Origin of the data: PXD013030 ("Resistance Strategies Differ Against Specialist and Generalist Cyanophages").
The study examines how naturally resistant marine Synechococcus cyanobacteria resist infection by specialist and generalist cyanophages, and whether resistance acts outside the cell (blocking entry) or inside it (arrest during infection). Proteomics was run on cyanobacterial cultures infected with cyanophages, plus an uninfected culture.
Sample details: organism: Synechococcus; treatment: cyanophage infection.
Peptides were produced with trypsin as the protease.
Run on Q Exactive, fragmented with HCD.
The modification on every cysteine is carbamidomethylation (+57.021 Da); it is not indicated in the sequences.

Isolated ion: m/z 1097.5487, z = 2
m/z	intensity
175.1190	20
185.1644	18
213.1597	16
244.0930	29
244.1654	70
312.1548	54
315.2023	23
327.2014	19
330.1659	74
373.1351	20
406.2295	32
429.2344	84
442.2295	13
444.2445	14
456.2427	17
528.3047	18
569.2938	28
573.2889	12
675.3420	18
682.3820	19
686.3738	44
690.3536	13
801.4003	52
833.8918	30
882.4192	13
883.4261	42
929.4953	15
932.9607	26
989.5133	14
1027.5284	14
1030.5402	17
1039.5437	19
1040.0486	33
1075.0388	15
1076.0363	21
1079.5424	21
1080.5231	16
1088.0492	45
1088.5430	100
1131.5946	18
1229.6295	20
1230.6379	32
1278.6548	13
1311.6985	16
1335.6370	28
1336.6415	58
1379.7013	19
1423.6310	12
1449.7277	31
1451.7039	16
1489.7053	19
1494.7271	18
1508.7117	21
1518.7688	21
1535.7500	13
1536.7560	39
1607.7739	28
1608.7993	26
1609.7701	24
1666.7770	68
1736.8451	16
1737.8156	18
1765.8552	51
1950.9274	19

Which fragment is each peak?
244.1654: y2 +PK
315.2023: y3 +A
444.2445: y4 +E
573.2889: y5 +E
686.3738: y6 +L
801.4003: y7 +N(+0.98)
929.4953: y8 +K
1030.5402: y9 +T
1131.5946: y10 +T
1278.6548: y11 +F
1379.7013: y12 +T
690.3536: y12++
1494.7271: y13 +D
1609.7701: y14 +D
1666.7770: y15 +G
833.8918: y15++
1765.8552: y16 +V
883.4261: y16++
932.9607: y17++ +V
989.5133: y18++ +L
330.1659: b3 +DTL
429.2344: b4 +V
528.3047: b5 +V
1508.7117: b14
1950.9274: b18
312.1548: b3-H2O
1088.5430: prec-H2O++
185.1644: internal-LV-CO
213.1597: internal-LV

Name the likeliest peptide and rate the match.
DTLVVGDDTFTTKN(+0.98)LEEAPK
Confidence in the match: secure
Could also be: none

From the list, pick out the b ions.
b3, b4, b5, b14 and b18.

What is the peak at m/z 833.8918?
The ion y15++ accounts for m/z 833.8918: the last 15 residues (GDDTFTTKNLEEAPK), charge 2+.

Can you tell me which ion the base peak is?
The peak at m/z 1088.5430 is assigned to prec-H2O++, which represents the whole peptide after loss of water.

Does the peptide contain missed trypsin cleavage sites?
The chain stayed uncut after K13, which makes 1.